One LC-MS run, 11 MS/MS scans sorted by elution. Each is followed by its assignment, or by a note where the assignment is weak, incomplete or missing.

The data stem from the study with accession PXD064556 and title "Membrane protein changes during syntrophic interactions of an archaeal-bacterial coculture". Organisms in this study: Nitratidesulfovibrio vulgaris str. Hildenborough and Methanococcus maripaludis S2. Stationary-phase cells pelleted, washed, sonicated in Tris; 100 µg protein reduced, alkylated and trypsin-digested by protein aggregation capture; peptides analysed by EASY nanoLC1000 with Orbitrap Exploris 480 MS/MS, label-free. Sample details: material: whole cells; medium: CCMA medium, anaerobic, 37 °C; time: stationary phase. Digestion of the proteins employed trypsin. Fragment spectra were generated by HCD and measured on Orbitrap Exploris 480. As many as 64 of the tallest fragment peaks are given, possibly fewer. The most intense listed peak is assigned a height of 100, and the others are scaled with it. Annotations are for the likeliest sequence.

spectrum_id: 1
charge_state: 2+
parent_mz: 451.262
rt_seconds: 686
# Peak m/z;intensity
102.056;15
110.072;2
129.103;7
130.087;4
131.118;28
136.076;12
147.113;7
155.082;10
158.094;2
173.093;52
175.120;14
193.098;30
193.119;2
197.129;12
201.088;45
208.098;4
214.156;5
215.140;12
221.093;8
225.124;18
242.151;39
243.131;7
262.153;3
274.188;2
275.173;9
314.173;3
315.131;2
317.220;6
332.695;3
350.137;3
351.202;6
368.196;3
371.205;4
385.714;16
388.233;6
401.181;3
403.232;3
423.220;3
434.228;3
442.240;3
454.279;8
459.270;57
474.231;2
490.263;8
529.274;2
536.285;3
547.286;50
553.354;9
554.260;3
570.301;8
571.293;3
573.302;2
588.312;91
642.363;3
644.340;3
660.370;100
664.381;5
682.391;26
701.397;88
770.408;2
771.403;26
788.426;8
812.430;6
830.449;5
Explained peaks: 660.370 is y7, 547.286 is y6, 242.151 is b2, 771.403 is y8-NH3, 225.124 is b2-NH3, 385.714 is y8-H2O++, 275.173 is y3, 490.263 is y5, 788.426 is y8, 147.113 is y1, 129.103 is y1-H2O, 214.156 is a2, 130.087 is y1-NH3, 403.232 is y4, 642.363 is y7-H2O, 529.274 is y6-H2O
ID: LQIGSQGAK
Estimated probability: 99%
Matched intensity: 32%
Apparently also in the isolation window: AEIEANVR (2+), giving 175.120 is y1, 201.088 is b2, 274.188 is y2, 314.173 is b3, 388.233 is y3, 459.270 is y4, 588.312 is y5, 701.397 is y6

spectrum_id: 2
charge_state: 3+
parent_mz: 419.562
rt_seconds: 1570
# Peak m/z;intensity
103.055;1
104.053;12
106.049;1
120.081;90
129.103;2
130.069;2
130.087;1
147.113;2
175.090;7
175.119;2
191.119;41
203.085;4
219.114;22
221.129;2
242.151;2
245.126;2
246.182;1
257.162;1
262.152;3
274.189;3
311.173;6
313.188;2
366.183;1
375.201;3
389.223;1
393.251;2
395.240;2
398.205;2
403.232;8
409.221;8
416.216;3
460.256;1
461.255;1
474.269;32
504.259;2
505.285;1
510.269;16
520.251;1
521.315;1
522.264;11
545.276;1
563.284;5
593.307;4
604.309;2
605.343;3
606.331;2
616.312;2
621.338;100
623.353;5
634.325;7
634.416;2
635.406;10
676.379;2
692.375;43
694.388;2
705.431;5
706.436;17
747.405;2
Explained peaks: 120.081 is immonium F, 510.269 is y4, 409.221 is y3, 634.325 is b6, 563.284 is b5, 623.353 is y5, 605.343 is y5-H2O, 262.152 is y2, 416.216 is b4, 175.119 is y1, 676.379 is y6-H2O, 606.331 is y5-NH3, 747.405 is b7, 616.312 is b6-H2O, 398.205 is b4-H2O, 694.388 is y6, 245.126 is y2-NH3, 545.276 is b5-H2O
ID: KGETFALTFSR
Estimated probability: 99%
Matched intensity: 30%

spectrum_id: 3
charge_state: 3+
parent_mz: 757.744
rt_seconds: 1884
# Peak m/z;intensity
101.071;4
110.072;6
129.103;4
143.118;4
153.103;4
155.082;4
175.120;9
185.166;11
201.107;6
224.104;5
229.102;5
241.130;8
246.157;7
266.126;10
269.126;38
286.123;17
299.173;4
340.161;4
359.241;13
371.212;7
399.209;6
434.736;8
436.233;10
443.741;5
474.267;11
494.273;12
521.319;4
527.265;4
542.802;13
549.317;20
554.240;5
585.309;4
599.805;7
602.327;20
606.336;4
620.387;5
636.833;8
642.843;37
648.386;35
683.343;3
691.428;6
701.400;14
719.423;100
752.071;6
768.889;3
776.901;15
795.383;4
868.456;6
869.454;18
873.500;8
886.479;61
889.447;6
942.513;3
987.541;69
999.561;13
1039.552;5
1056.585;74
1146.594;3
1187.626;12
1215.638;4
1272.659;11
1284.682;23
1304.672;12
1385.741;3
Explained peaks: 719.423 is b7, 1056.585 is y10, 987.541 is b10, 886.479 is y8, 269.126 is internal-PGN, 642.843 is y12++, 648.386 is b6, 1284.682 is y12, 602.327 is y5, 549.317 is b5, 869.454 is y8-NH3, 286.123 is internal-PMG, 776.901 is y15++, 701.400 is y6, 999.561 is y9, 542.802 is b11++, 359.241 is y3, 494.273 is b10++, 1187.626 is y11, 1272.659 is b13, 474.267 is y4, 436.233 is b4, 266.126 is b2, 175.120 is y1, 434.736 is y8-H2O++, 873.500 is b9, 636.833 is b13++, 599.805 is b12-NH3++, 246.157 is y2, 201.107 is internal-PM-CO, 691.428 is a7, 110.072 is immonium H, 399.209 is internal-PMGI, 752.071 is precursor-NH3+++, 229.102 is internal-PM, 1039.552 is y10-NH3, 620.387 is a6, 443.741 is y8++, 554.240 is internal-PGNPMG, 340.161 is internal-APGN, 521.319 is a5, 155.082 is internal-PG, 527.265 is internal-PMGIQ, 299.173 is internal-QGL, 1215.638 is b12, 101.071 is immonium Q, 1385.741 is b14
ID: HQGLIVAPGNPMGIQGVQDLAR
Estimated probability: 99%
Matched intensity: 89%

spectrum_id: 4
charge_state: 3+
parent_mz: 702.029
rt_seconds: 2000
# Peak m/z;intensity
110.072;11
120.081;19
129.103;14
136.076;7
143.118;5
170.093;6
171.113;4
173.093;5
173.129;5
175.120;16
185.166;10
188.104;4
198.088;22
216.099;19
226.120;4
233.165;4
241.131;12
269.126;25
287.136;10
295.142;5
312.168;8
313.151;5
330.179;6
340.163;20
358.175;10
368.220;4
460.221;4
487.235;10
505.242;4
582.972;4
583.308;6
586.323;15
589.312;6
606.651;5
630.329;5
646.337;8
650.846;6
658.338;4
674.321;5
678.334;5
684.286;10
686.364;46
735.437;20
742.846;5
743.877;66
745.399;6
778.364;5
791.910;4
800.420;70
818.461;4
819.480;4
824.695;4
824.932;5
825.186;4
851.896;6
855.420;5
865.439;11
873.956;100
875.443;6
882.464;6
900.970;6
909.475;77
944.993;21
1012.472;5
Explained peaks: 873.956 is y15++, 909.475 is y16++, 800.420 is y14++, 743.877 is y13++, 686.364 is y12++, 269.126 is b4-H2O, 198.088 is b3-H2O, 944.993 is y17++, 340.163 is b5-H2O, 735.437 is y6, 216.099 is b3, 120.081 is immonium F, 175.120 is y1, 586.323 is y10++, 865.439 is y15-NH3++, 110.072 is immonium H, 287.136 is b4, 358.175 is b5, 487.235 is b6-H2O, 136.076 is immonium Y, 650.846 is y11++, 330.179 is a5, 173.093 is internal-TA, 630.329 is y17+++, 143.118 is internal-VA-CO, 791.910 is y14-NH3++, 368.220 is y6++, 171.113 is internal-VA, 505.242 is b6, 188.104 is a3
ID: GGTAAFIDAEHALDVAYARR
Estimated probability: 99%
Matched intensity: 76%

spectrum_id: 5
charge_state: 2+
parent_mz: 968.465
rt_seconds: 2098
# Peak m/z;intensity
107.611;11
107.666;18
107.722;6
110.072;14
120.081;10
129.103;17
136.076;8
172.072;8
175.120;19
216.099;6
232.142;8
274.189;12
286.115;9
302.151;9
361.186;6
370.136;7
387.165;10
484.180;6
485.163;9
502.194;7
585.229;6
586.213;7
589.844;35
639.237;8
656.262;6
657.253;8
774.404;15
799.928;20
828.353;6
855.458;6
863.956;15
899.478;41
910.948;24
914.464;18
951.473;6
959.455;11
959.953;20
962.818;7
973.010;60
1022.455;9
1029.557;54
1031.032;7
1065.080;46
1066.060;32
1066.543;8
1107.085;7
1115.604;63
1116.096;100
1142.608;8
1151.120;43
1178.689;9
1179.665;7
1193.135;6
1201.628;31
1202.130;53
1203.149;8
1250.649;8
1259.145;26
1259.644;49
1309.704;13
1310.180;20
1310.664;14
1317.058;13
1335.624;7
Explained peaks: 910.948 is y17++, 959.953 is precursor-NH3++, 175.120 is y1, 914.464 is b8, 959.455 is precursor-H2O++, 1022.455 is y10, 232.142 is y2, 1335.624 is y13, 361.186 is y3
ID: DRLSEALEGMGSSLEEGR
Estimated probability: 90%
Matched intensity: 11%
Apparently also in the isolation window: GGGNTDTATALFAQGFTDAGGRIEVAHLR (3+), giving 172.072 is b3, 286.115 is b4, 387.165 is b5, 502.194 is b6

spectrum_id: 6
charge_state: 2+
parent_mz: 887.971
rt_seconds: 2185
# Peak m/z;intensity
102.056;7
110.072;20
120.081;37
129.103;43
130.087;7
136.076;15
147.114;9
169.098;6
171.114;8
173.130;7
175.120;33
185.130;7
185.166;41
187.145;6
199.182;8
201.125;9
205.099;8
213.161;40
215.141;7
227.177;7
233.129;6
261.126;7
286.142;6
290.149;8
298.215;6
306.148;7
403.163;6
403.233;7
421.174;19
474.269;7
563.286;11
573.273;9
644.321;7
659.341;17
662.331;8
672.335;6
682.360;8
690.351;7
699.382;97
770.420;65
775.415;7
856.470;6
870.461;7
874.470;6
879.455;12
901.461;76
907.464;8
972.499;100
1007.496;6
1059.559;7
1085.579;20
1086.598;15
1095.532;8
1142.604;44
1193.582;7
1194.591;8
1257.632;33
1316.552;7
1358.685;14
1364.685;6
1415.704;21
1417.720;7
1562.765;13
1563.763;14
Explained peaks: 972.499 is y9, 699.382 is y6, 901.461 is y8, 770.420 is y7, 1142.604 is y11, 185.166 is a2, 213.161 is b2, 120.081 is immonium F, 1257.632 is y12, 175.120 is y1, 1415.704 is y14, 1085.579 is y10, 421.174 is internal-FGTD, 1563.763 is y15 isotope, 1358.685 is y13, 1562.765 is y15, 879.455 is precursor-NH3++, 205.099 is internal-FG, 290.149 is y2, 682.360 is y6-NH3, 171.114 is internal-GL, 690.351 is b7, 185.130 is internal-LA, 306.148 is internal-FGT, 474.269 is y4, 403.233 is y3, 672.335 is b7-H2O, 874.470 is b9, 286.142 is internal-DGL, 169.098 is internal-AP
ID: LVFGTDGLAMAPQALDR
Estimated probability: 99%
Matched intensity: 71%

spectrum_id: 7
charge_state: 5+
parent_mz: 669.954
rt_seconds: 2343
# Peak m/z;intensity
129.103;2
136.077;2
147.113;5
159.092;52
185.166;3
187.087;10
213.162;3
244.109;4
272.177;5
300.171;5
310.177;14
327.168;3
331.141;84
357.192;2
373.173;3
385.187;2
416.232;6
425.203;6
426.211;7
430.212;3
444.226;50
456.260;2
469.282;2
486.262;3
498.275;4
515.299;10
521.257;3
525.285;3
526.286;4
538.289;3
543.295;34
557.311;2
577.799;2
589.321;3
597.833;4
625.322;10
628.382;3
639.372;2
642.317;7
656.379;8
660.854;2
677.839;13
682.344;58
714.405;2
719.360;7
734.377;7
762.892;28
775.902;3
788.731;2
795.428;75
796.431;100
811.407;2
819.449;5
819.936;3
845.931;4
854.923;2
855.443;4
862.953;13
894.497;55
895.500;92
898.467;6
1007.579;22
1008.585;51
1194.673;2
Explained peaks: 762.892 is y14++, 677.839 is y12++, 862.953 is y16++, 719.360 is b13++, 642.317 is y11++, 734.377 is y13++, 898.467 is y17++, 845.931 is b16-H2O++, 775.902 is b14++, 521.257 is y9++, 577.799 is y10++, 811.407 is b15++, 136.077 is immonium Y, 854.923 is b16++, 714.405 is b6-NH3
ID: KDKIVFAYQGDGDLASIGLAEIMHAANRGER
Estimated probability: 90%
Matched intensity: 11%
Apparently also in the isolation window: SGWLVIGSLDYK (2+), giving 147.113 is y1, 310.177 is y2, 331.141 is b3, 425.203 is y3, 444.226 is b4, 538.289 is y4, 543.295 is b5, 625.322 is y5, 656.379 is b6, 682.344 is y6, 795.428 is y7, 894.497 is y8, 1007.579 is y9

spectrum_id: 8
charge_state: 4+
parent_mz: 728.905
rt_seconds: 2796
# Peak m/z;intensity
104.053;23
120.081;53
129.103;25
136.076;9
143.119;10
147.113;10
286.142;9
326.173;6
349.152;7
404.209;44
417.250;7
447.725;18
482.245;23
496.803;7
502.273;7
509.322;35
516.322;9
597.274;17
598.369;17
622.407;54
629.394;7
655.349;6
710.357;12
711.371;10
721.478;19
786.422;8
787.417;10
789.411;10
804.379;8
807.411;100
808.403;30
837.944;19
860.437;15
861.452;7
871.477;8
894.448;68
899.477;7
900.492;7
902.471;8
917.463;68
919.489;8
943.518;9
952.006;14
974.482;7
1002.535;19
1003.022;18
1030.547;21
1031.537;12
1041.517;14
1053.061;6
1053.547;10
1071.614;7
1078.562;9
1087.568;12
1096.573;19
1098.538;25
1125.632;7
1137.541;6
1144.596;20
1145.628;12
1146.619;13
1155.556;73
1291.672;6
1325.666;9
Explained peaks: 622.407 is b6, 509.322 is b5, 129.103 is y1-H2O, 104.053 is immonium M, 837.944 is y15++, 1096.573 is y20++, 1002.535 is y18++, 721.478 is b7, 952.006 is y17++, 1087.568 is y20-H2O++, 787.417 is y14++, 147.113 is y1, 943.518 is y9, 1078.562 is b20++, 516.322 is y5, 496.803 is b10-H2O++, 1125.632 is b11, 502.273 is internal-MLEK, 417.250 is y4, 1071.614 is y10, 629.394 is y6, 1053.061 is y19++
ID: ARPAIIVSTTDITEMLEKDAQIVQAAK
Estimated probability: 99%
Matched intensity: 28%

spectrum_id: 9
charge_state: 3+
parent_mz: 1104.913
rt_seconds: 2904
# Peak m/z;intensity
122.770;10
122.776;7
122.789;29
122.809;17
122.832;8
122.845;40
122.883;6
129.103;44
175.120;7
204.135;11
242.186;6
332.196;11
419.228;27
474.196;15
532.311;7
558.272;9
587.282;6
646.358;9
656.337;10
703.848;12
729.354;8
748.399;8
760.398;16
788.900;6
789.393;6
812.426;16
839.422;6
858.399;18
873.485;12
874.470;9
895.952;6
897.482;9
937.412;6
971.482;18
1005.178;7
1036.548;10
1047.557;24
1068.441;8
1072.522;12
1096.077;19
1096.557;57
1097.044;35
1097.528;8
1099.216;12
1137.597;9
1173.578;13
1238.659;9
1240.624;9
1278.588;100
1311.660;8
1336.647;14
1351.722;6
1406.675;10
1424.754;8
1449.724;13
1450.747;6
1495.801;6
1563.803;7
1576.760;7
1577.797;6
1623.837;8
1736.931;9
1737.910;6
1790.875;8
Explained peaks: 1278.588 is y10, 812.426 is b17++, 760.398 is y12++, 1099.216 is precursor-NH3+++, 703.848 is y11++, 1406.675 is y11, 656.337 is b13++, 897.482 is b19++, 558.272 is y4, 1736.931 is b18, 1240.624 is b12, 1311.660 is b13, 1623.837 is b17, 1068.441 is y8, 1424.754 is b14, 748.399 is b15++, 175.120 is y1, 1450.747 is b28-H2O++, 937.412 is y7, 1495.801 is b15, 788.900 is y13++
ID: ALDEGALGERLDAIAAGIGLKPIMYSEYGYR
Estimated probability: 90%
Matched intensity: 32%
Apparently also in the isolation window: DRSDLAAELTTYLNNLSQGK (2+), giving 204.135 is y2, 332.196 is y3, 419.228 is y4, 474.196 is b4, 532.311 is y5, 587.282 is b5, 646.358 is y6, 729.354 is b7, 858.399 is b8, 873.485 is y8, 971.482 is b9, 1036.548 is y9, 1137.597 is y10, 1173.578 is b11, 1336.647 is b12, 1449.724 is b13

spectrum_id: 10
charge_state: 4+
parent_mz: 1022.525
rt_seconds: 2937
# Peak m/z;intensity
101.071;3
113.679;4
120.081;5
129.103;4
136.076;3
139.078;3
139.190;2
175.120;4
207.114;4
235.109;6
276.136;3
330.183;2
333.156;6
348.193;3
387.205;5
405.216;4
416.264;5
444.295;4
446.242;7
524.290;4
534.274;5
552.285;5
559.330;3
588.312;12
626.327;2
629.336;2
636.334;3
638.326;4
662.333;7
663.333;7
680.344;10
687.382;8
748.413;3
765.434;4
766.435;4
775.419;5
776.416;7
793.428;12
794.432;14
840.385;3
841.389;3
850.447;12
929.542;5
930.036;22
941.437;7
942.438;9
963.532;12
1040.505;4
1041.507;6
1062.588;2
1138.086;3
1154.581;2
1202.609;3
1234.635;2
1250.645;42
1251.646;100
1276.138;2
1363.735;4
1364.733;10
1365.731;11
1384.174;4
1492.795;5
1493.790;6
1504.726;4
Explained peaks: 850.447 is y8, 963.532 is y9, 588.312 is y6, 1365.731 is b12-H2O, 687.382 is y7, 1493.790 is b13-H2O, 416.264 is y4, 175.120 is y1, 1504.726 is b26-NH3++, 136.076 is immonium Y, 101.071 is immonium Q, 1154.581 is y21-H2O++
ID: AEEISKIIEEQIQSYEQRVEM(ox)SETGTVLYVGDGIAR
Estimated probability: 60%
Apparently also in the isolation window: SFLGFQIPIVTSDTFGSAR (2+), giving 235.109 is b2, 348.193 is b3, 405.216 is b4, 552.285 is b5, 638.326 is y6, 680.344 is b6, 793.428 is b7, 840.385 is y8, 941.437 is y9, 1040.505 is y10, 1250.645 is y12, 1363.735 is y13

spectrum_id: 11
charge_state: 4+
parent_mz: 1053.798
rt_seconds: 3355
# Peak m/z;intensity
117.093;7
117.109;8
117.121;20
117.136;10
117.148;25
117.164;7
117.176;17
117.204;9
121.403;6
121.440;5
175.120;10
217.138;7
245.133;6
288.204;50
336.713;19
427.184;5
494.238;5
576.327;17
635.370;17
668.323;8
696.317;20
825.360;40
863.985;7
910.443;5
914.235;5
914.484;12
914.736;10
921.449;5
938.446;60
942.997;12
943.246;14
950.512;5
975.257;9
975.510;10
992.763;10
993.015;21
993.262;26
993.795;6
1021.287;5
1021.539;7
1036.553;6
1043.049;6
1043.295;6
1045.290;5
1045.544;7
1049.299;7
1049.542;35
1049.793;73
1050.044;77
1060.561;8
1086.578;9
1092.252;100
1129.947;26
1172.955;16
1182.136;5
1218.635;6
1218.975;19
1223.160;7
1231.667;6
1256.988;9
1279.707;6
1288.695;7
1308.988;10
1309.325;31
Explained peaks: 1092.252 is y29+++, 1050.044 is precursor-NH3++++ 2nd isotope, 1049.793 is precursor-NH3++++ isotope, 938.446 is b8, 288.204 is y2, 825.360 is b7, 1049.542 is precursor-NH3++++, 1309.325 is b35+++ isotope, 1129.947 is y30+++, 993.262 is y35++++ 2nd isotope, 993.015 is y35++++ isotope, 696.317 is b6, 1218.975 is y32+++ isotope, 336.713 is y5++, 576.327 is y15+++, 635.370 is y11++, 1172.955 is y31+++, 175.120 is y1, 1308.988 is b35+++, 992.763 is y35++++, 668.323 is a6, 1049.299 is precursor-H2O++++, 863.985 is y15++, 217.138 is a2, 1223.160 is y21-NH3++, 1231.667 is y21++, 245.133 is b2, 1279.707 is y22-NH3++, 1218.635 is y32+++, 427.184 is internal-PAEE, 494.238 is internal-NHEI, 1182.136 is y20++, 910.443 is a8
ID: MLAENHEIPAEESSVIVNLFFDSVRDALLQGDRVEIR
Estimated probability: 90%
Matched intensity: 73%